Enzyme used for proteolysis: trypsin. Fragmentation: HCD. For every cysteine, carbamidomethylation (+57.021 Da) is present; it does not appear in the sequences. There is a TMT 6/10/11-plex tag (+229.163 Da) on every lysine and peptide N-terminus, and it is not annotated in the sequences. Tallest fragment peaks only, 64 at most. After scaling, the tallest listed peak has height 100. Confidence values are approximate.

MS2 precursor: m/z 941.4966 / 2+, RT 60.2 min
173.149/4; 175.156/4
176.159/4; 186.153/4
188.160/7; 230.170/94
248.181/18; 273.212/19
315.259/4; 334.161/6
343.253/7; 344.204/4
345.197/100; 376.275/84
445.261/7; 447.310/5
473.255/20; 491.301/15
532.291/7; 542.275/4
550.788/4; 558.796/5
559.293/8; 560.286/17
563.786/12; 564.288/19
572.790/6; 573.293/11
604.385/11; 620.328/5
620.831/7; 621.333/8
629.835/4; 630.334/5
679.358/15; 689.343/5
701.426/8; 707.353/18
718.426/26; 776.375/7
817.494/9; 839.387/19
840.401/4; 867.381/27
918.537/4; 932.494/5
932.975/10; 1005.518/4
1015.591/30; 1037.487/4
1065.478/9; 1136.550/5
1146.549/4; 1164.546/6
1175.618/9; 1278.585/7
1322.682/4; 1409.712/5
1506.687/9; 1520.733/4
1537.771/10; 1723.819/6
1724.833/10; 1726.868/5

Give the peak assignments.
376.275 y1 | 491.301 y2 | 604.385 y3 | 718.426 y4 | 817.494 y5 | 918.537 y6 | 1015.591 y7 | 1175.618 y8 | 1322.682 y9 | 1409.712 y10 | 1537.771 y11 | 345.197 b1 | 473.255 b2 | 560.286 b3 | 707.353 b4 | 867.381 b5 | 1065.478 b7 | 1164.546 b8 | 1278.585 b9 | 1506.687 b11 | 1520.733 y11-NH3 | 542.275 b3-H2O | 689.343 b4-H2O | 1146.549 b8-H2O | 445.261 a2 | 532.291 a3 | 679.358 a4 | 839.387 a5 | 1037.487 a7 | 1136.550 a8 | 932.494 parent-H2O++ | 932.975 parent-NH3++ | 230.170 tag ion

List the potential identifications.
N(deam)QSFCPTVNLDK
Estimated probability: 99%
Also possible: none found

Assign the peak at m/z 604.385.
m/z 604.385: y3, the last 3 residues (LDK), charge 1+.